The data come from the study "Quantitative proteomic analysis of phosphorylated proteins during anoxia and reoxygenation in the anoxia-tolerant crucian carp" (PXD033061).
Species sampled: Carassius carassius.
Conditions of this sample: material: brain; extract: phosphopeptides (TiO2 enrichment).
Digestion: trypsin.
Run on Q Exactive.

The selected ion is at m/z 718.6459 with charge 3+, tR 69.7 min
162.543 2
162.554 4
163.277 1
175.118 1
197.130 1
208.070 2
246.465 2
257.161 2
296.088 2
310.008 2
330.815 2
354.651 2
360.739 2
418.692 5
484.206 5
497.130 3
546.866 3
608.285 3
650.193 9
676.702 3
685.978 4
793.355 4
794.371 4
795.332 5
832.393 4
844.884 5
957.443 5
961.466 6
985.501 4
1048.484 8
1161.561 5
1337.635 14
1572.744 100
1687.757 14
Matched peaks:
mz,ion
961.466,y8+
1048.484,y9+ +S
1161.561,y10+ +L
1572.744,y14+
1687.757,y15+ +D
484.206,b5-H3PO4+
685.978,precursor-H3PO4+++
Match: GIS[+79.9663]EDPEGQLSAEEEEARK
Conf.: 0.90
Mods: phosphorylation on S3
Calculated monoisotopic mass: 2152.9162 Da
Precursor mass error: -0.1 ppm
Matched intensity: 59%
Cleavages seen: 5 of 18
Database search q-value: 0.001
From protein: Sodium/calcium exchanger 2-like isoform X2 (LOC113114729, A0A6P6QVV9)
Precursor neutral mass: 2152.916 Da
Order not fixed by the main ion series: G1-E4, P6-Q9, A12-K19